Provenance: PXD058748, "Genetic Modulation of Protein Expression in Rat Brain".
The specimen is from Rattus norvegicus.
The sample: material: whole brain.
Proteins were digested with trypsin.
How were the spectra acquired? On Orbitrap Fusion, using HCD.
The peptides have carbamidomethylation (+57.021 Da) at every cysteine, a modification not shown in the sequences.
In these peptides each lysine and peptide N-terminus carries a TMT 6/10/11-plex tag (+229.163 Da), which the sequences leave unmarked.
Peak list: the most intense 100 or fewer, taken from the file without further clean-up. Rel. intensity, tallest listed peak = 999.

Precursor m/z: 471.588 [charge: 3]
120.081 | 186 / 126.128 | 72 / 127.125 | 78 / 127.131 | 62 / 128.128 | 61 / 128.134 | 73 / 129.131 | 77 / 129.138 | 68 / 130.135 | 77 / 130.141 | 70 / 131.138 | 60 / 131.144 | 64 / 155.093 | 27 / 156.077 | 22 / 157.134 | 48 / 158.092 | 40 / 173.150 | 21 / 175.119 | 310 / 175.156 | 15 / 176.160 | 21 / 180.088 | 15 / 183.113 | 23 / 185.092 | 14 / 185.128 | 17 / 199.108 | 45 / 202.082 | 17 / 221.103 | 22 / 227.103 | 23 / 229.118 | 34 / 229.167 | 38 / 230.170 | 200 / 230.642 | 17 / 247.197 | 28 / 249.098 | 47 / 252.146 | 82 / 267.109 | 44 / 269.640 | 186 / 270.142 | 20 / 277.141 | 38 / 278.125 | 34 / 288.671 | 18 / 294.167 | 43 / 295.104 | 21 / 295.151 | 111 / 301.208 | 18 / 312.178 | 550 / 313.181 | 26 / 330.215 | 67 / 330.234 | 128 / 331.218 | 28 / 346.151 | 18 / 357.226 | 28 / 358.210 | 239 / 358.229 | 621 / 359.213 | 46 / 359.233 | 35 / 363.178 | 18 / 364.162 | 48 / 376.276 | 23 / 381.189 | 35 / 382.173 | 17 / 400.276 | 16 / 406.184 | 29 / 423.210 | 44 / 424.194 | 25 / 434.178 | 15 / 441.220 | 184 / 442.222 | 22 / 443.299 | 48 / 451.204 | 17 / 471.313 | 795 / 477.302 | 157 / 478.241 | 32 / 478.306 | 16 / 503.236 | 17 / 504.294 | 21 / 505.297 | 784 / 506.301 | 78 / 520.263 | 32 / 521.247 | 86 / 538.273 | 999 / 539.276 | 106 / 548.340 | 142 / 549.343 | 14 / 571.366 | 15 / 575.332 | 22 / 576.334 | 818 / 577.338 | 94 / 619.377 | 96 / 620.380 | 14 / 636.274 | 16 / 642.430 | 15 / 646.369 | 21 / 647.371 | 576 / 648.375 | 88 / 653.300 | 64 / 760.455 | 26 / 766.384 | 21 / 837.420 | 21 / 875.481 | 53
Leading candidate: QFAALDPEHR
Match probability: 0.99
Modifications: only the fixed ones; Explained intensity: 80%; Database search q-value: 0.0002; Protein match: PHD finger protein 24 (Phf24, A0A8I6GMB9); Position in protein: 251-260; Protein's organism: Rattus norvegicus; Observed mass: 1411.742 Da
Peak identities: Imm-F at 120.081 | reporter at 126.128 | reporter at 127.125 | reporter at 127.131 | reporter at 128.128 | reporter at 128.134 | reporter at 129.131 | reporter at 129.138 | reporter at 130.135 | reporter at 130.141 | reporter at 131.138 | reporter at 131.144 | internal AL-CO at 157.134 | y1-NH3 at 158.092 | y1 at 175.119 | internal AL at 185.128 | internal PE-CO at 199.108 | internal PE at 227.103 | internal LD at 229.118 | intact tag at 230.170 | internal EH-H2O at 249.098 | internal EH at 267.109 | y4²⁺ at 269.640 | y4²⁺ 13C at 270.142 | y2-H2O at 294.167 | y2-NH3 at 295.151 | y2 at 312.178 | y2 13C at 313.181 | a1 at 330.234 | internal PEH-H2O at 346.151 | b1 at 358.229 | b1 13C at 359.233 | internal PEH at 364.162 | y3-H2O at 423.210 | y3-NH3 at 424.194 | y3 at 441.220 | y3 13C at 442.222 | a2 at 477.302 | a2 13C at 478.306 | b2 at 505.297 | b2 13C at 506.301 | y4-H2O at 520.263 | y4-NH3 at 521.247 | y4 at 538.273 | y4 13C at 539.276 | a3 at 548.340 | a3 13C at 549.343 | b3 at 576.334 | b3 13C at 577.338 | a4 at 619.377 | a4 13C at 620.380 | y5-NH3 at 636.274 | b4 at 647.371 | b4 13C at 648.375 | y5 at 653.300 | b5 at 760.455 | y6 at 766.384 | y7 at 837.420 | b6 at 875.481